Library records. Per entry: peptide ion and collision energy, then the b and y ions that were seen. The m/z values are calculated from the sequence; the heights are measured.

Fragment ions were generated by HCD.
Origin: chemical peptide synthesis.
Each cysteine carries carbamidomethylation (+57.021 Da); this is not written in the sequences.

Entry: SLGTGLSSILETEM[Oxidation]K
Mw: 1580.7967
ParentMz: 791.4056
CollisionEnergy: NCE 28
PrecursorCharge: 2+
mz_values: [147.113,201.123,258.145,294.148,359.193,416.214,423.191,524.238,529.298,583.802,616.330,653.281,662.837,691.348,703.362,747.890,766.365,816.446,879.449,929.530,966.481,1053.513,1058.573,1159.620,1166.597,1223.619,1324.667,1381.688]
intensity_values: [0.050,0.370,0.230,0.220,0.170,0.140,0.110,0.430,0.110,0.010,0.060,0.400,0.040,0.090,0.060,0.020,0.600,0.050,0.230,0.010,0.460,1.000,0.020,0.160,0.160,0.420,0.070,0.250]
label: ["y1","b2","b3","y2","b4","b5","y3","y4","b6","y10++","b7","y5","y12++","y13++","b8","y14++","y6","b9","y7","b10","y8","y9","b11","b12","y10","y11","y12","y13"]

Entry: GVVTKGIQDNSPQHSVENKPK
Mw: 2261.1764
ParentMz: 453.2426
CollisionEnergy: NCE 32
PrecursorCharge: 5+
mz_values: [147.113,157.097,244.166,256.166,372.261,388.544,417.554,469.756,486.303,533.786,582.312,625.828,635.997,669.680,682.849,714.414,740.363,801.446,804.392,889.445,938.505,1163.617]
intensity_values: [0.430,0.604,1.000,0.035,0.233,0.070,0.047,0.256,0.140,0.093,0.709,0.291,0.093,0.233,0.244,0.209,0.326,0.372,0.105,0.326,0.326,0.058]
label: ["y1","b2","y2","b3","y3","y10+++","y11+++","y8++","y4","y9++","y10++","y11++","y17+++","y18+++","y12++","y6","y13++","y7","y14++","y16++","y8","y10"]

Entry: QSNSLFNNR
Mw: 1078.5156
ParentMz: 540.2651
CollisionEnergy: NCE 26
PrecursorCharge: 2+
mz_values: [175.119,216.098,289.162,330.141,403.205,550.273,663.357,750.389,864.432,951.464]
intensity_values: [0.045,0.114,0.091,0.023,0.341,1.000,0.318,0.250,0.295,0.136]
label: ["y1","b2","y2","b3","y3","y4","y5","y6","y7","y8"]

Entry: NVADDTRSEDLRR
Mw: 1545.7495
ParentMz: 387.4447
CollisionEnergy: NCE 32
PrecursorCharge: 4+
mz_values: [175.119,214.119,222.656,280.169,344.856,383.199,388.206,421.541,445.220]
intensity_values: [0.110,0.020,1.000,0.030,0.150,0.040,0.030,0.050,0.130]
label: ["y1","b2","y3++","y4++","y8+++","y9+++","y6++","y10+++","y11+++"]

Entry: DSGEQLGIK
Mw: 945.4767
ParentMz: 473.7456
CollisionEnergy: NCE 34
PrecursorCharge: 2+
mz_values: [147.113,203.066,260.088,260.197,317.218,389.130,416.232,430.302,558.361,687.404,744.425,831.457]
intensity_values: [0.390,0.290,0.030,0.100,0.580,0.030,0.020,0.360,0.300,0.230,1.000,0.050]
label: ["y1","b2","b3","y2","y3","b4","y8++","y4","y5","y6","y7","y8"]

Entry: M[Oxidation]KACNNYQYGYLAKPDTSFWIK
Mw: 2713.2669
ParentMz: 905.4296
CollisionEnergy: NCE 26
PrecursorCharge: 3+
mz_values: [147.113,260.197,276.138,347.175,507.205,561.303,623.753,653.364,763.406,781.424,844.938,896.451,908.967,990.499,993.504,1026.413,1047.520,1121.599,1135.006,1184.557,1192.636,1220.076,1305.720,1522.645,1593.682]
intensity_values: [0.192,0.192,0.308,0.077,0.038,0.077,0.077,0.077,0.077,0.154,0.077,0.154,0.077,0.077,1.000,0.077,0.077,0.154,0.115,0.231,0.154,0.423,0.077,0.077,0.115]
label: ["y1","y2","b2","b3","b4","y9++","b10++","y11++","y13++","y6","y14++","y7","y15++","y16++","y8","b8","y17++","y9","b19++","y19++","y10","y20++","y11","b12","b13"]

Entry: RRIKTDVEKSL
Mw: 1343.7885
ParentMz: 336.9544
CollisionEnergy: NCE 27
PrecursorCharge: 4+
mz_values: [132.102,157.108,219.134,257.493,277.698,288.174,290.515,328.222,347.229,376.228,385.735,405.239,435.269,476.271,499.791,563.838,575.340]
intensity_values: [0.070,0.020,0.050,0.370,0.060,0.010,0.030,0.040,0.110,0.040,1.000,0.230,0.150,0.170,0.420,0.060,0.040]
label: ["y1","b2++","y2","b6+++","b4++","y5++","b7+++","b5++","y3","b9+++","b6++","b10+++","b7++","y4","b8++","b9++","y5"]

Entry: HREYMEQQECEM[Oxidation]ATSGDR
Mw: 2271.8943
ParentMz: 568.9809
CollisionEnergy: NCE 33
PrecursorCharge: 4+
mz_values: [175.119,217.603,268.127,290.146,293.640,294.167,325.476,347.167,359.160,368.163,377.163,411.177,423.210,423.682,434.199,464.520,487.711,535.247,551.740,586.273,606.284,616.262,696.277,717.314,753.320,760.798,834.316,846.356,882.362,974.415,1042.393,1102.474,1231.516]
intensity_values: [0.360,0.010,0.020,0.030,0.150,0.080,0.010,0.300,0.190,0.100,0.040,0.050,0.060,0.400,0.900,0.020,0.580,1.000,0.590,0.210,0.920,0.800,0.320,0.270,0.150,0.450,0.160,0.360,0.060,0.220,0.020,0.070,0.070]
label: ["y1","y4++","y5++","y2","b4++","b2","b7+++","y3","b5++","b8+++","y7++","b9+++","b3","b6++","y4","b10+++","b7++","y5","b8++","b4","y6","b9++","b10++","b5","y7","b11++","b12++","b6","y8","b7","y9","b8","b9"]